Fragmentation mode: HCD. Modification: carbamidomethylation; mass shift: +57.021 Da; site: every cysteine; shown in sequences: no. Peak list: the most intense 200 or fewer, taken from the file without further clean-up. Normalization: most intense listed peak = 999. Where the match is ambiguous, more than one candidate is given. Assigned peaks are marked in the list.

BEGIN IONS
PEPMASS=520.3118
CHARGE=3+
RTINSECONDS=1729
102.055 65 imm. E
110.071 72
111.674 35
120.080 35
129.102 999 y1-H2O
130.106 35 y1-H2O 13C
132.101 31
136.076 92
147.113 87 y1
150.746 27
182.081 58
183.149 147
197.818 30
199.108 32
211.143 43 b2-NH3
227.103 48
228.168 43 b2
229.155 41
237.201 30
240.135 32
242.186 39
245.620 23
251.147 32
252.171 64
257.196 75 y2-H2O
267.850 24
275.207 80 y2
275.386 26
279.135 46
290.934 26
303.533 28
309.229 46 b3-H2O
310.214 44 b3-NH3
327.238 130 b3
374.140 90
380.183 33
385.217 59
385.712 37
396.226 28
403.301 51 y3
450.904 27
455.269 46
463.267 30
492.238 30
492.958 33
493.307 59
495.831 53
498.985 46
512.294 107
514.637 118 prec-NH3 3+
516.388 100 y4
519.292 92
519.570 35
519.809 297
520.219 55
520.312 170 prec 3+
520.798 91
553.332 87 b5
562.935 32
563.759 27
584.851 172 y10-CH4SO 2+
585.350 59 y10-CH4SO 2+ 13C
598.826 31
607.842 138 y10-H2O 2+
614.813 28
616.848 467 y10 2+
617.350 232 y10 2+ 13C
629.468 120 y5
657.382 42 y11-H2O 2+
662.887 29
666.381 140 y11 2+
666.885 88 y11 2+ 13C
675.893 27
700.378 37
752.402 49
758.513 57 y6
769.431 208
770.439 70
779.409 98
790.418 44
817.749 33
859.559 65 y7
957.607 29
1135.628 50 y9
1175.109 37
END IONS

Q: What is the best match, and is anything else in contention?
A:
1. KVVPEM(+15.99)TEILKKK - 99%

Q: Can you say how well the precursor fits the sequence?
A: Against the calculated m/z of 520.3127, the error is -1.8 ppm.

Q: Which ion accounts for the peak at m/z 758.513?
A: m/z 758.513 corresponds to y6, i.e. the last 6 residues (EILKKK), charge 1+.

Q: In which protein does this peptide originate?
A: Electron transfer flavoprotein subunit alpha, mitochondrial (ETFA, P13804), residues 321 to 333.